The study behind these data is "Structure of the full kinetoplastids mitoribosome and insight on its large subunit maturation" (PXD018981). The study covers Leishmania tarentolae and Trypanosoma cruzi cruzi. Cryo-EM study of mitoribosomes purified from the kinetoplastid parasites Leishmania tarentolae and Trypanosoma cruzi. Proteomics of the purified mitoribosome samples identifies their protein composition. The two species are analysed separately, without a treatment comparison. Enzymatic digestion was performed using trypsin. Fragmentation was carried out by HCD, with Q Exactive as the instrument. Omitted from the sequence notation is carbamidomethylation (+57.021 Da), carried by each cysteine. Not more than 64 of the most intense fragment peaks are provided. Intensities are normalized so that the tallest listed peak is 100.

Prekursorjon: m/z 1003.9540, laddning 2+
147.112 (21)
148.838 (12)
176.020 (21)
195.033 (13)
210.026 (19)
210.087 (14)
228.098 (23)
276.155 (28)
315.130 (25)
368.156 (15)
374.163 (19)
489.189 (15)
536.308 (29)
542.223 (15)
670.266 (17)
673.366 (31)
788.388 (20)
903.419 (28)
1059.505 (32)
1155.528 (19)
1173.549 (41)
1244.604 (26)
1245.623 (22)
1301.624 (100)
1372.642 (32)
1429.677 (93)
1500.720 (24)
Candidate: ASSSSSAGAGANGVDDHFLEK
ID confidence: 99%
PTMs: none | Elemental formula: C82H127N25O34 | Monoisotopic mass: 2005.8977 Da | Mass error: -2.1 ppm | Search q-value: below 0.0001 | Species: Leishmania tarentolae | Neutral mass: 2005.893 Da | Residues the ladder does not order: A1-S6, G13-V14, F18-L19
Ion assignments:
147.112 (21) <y1>
148.838 (12) <unknown>
176.020 (21) <unknown>
195.033 (13) <unknown>
210.026 (19) <unknown>
210.087 (14) <unknown>
228.098 (23) <b3-18>
276.155 (28) <y2>
315.130 (25) <b4-18>
368.156 (15) <unknown>
374.163 (19) <unknown>
489.189 (15) <b6-18>
536.308 (29) <y4>
542.223 (15) <unknown>
670.266 (17) <unknown>
673.366 (31) <y5>
788.388 (20) <y6>
903.419 (28) <y7>
1059.505 (32) <y9>
1155.528 (19) <y10-18>
1173.549 (41) <y10>
1244.604 (26) <y11>
1245.623 (22) <unknown>
1301.624 (100) <y12>
1372.642 (32) <y13>
1429.677 (93) <y14>
1500.720 (24) <y15>